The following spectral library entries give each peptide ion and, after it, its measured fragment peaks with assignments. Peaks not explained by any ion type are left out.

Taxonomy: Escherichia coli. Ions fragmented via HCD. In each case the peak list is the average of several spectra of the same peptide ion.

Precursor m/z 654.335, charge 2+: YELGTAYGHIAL
102.055 → 4 "E immonium"; 110.072 → 9 "H immonium"; 132.102 → 3 "y1"; 136.076 → 100 "Y immonium"; 171.113 → 3 "int(LG)"; 185.128 → 2 "y2-H2O"
195.088 → 6 "int(GH)"; 203.139 → 4 "y2"; 223.155 → 2 "int(HI-CO)"; 251.150 → 5 "int(HI)"; 254.149 → 2 "int(LGT-H2O)"; 265.118 → 78 "a2"
272.160 → 2 "int(LGT)"; 293.113 → 66 "b2"; 308.172 → 7 "int(GHI)"; 358.150 → 7 "int(YGH)"; 379.209 → 4 "int(GHIA)"; 406.197 → 2 "b3"
429.188 → 4 "int(AYGH)"; 453.282 → 5 "y4"; 471.235 → 4 "int(YGHI)"; 510.302 → 6 "y5"; 673.364 → 6 "y6"; 744.403 → 4 "y7"
845.451 → 2 "y8"; 884.462 → 7 "y9-H2O"; 902.472 → 10 "y9"; 1015.557 → 9 "y10"
Estimated confidence: 99%

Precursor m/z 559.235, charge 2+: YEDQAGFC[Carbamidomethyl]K
101.072 → 5 "Q immonium"; 102.055 → 5 "E immonium"; 120.081 → 6 "F immonium"; 129.103 → 23 "y1-H2O"; 130.087 → 10 "y1-NH3"; 133.043 → 5 "C(cam) immonium"
136.076 → 100 "Y immonium"; 147.113 → 22 "y1"; 244.093 → 6 "int(DQ)"; 265.119 → 45 "a2"; 289.133 → 4 "y2-H2O"; 293.114 → 14 "b2"
307.144 → 25 "y2"; 408.141 → 4 "b3"; 454.213 → 6 "y3"; 511.235 → 18 "y4"; 582.271 → 18 "y5"; 693.303 → 10 "y6-NH3"
710.330 → 7 "y6"; 825.357 → 29 "y7"; 936.388 → 5 "y8-H2O"; 954.400 → 12 "y8"
Estimated confidence: 99%